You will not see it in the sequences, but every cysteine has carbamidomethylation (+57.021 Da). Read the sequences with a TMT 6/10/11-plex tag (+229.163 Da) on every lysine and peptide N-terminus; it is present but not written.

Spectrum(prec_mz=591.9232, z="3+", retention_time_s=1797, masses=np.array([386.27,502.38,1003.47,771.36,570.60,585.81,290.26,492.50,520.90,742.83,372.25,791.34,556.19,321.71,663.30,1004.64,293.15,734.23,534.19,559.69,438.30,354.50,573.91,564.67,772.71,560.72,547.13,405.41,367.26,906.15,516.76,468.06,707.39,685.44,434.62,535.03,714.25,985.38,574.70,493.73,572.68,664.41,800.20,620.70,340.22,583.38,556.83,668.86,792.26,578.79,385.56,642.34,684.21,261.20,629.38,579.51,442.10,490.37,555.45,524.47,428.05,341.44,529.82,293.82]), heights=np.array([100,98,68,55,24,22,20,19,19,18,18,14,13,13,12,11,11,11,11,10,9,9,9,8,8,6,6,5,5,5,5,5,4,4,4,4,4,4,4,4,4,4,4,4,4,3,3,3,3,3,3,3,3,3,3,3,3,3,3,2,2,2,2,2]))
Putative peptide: HAM(+15.99)GEPDGAEEDDR
Estimated confidence: 0.99
Chemical formula: C67[13C]4H109N20[15N]O30S | Calculated monoisotopic mass: 1772.7474 Da | Share of listed intensity explained: 71% | Cleavages seen: 11 of 13 | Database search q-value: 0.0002 | Protein's organism: Paratrimastix pyriformis
Labelled peaks: 290.26 y_2; 534.19 y_4; 663.30 y_5; 734.23 y_6; 791.34 y_7; 1003.47 y_9; 502.38 y_9++; 668.86 y_12++; 367.26 b_1; 438.30 b_2; 293.15 b_3++; 642.34 b_4; 321.71 b_4++; 771.36 b_5; 386.27 b_5++; 492.50 b_7++; 520.90 b_8++; 556.19 b_9++; 685.44 b_11++; 742.83 b_12++; 985.38 y_9-H2O; 535.03 y_4 isotope; 664.41 y_5 isotope; 792.26 y_7 isotope; 1004.64 y_9 isotope

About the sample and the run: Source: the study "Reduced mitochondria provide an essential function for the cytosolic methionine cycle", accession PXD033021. The origin of the sample is Paratrimastix pyriformis. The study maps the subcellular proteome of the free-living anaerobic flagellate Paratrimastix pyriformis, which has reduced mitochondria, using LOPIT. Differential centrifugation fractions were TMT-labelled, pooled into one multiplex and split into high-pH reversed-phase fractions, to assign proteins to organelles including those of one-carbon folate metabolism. Sample details: material: cells; tmt channels: differential centrifugation subcellular fractions (LOPIT). The proteins had been digested by trypsin. Setup: Orbitrap Fusion, CID. Fragments were measured at unit resolution, so match them within 0.5 m/z.